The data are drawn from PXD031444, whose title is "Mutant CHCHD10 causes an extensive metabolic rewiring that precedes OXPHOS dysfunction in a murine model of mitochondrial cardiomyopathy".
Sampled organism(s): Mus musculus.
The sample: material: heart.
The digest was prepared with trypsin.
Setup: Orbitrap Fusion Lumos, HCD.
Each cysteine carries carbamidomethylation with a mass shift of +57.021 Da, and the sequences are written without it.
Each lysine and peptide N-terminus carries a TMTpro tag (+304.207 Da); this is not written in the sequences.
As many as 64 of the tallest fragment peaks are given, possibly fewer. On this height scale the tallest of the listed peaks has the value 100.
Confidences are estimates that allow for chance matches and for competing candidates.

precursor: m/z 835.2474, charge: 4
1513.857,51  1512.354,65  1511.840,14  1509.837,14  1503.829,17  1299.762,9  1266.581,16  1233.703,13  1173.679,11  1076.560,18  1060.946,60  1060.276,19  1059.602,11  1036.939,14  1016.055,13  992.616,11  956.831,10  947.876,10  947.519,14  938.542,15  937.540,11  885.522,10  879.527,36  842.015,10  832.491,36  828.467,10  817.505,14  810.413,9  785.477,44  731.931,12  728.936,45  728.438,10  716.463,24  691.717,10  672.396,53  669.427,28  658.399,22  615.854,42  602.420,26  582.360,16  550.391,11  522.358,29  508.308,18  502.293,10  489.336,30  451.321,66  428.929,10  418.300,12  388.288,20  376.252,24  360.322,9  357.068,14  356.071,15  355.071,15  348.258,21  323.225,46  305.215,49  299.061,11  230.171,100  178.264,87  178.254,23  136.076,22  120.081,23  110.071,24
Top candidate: YKDTNLLILFKEDYFAK (0.99)
PTMs: only the fixed ones | Formula: C134[13C]28H253N25[15N]8O40 | Calculated mass: 3336.9480 Da | Intensity explained: 33% | Protein: Lupus La protein homolog (Ssb, P32067) | Location: 175-191 | Precursor neutral mass: 3336.960 Da | Order not fixed by the main ion series: Y1-D3, T4-N5, F10-K11
Interpreted peaks: 451.321 y1; 522.358 y2; 669.427 y3; 832.491 y4; 947.519 y5; 1076.560 y6; 828.467 y8²⁺; 508.308 b3²⁺; 615.854 b5²⁺; 672.396 b6²⁺; 728.936 b7²⁺; 785.477 b8²⁺; 842.015 b9²⁺; 120.081 imm. F; 136.076 imm. Y; 305.215 cleaved tag